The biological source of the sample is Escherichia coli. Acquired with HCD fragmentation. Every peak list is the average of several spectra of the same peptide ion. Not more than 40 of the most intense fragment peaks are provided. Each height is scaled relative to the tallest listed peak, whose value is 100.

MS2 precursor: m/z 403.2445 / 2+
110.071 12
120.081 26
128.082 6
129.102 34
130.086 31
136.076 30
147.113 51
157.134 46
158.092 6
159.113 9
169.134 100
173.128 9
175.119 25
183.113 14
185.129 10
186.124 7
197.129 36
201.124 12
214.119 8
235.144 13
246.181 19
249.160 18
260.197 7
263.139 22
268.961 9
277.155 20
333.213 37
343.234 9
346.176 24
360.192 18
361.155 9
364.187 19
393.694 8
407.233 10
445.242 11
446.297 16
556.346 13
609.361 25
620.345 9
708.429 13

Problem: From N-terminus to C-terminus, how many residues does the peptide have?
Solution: The peptide has 7 residues.

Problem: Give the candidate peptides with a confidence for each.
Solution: PVYLSVK
Probability correct: 99%

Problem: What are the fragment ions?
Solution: 129.102 y1-H2O, 130.086 y1-NH3, 136.076 imm. Y, 147.113 y1, 169.134 a2, 173.128 internal-LS-CO, 183.113 internal-LS-H2O, 197.129 b2, 201.124 internal-LS, 235.144 internal-VY-CO, 246.181 y2, 249.160 internal-YL-CO, 263.139 internal-VY, 277.155 internal-YL, 333.213 y3, 346.176 internal-YLS-H2O, 360.192 b3, 364.187 internal-YLS, 446.297 y4, 609.361 y5, 708.429 y6

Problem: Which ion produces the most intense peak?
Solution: You are looking at a2 at m/z 169.134, which corresponds to the first 2 residues (PV), charge 1+, minus CO.

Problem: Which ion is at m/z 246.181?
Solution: m/z 246.181 is labelled y2, which refers to the last 2 residues (VK), charge 1+.

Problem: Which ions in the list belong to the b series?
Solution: b2 and b3.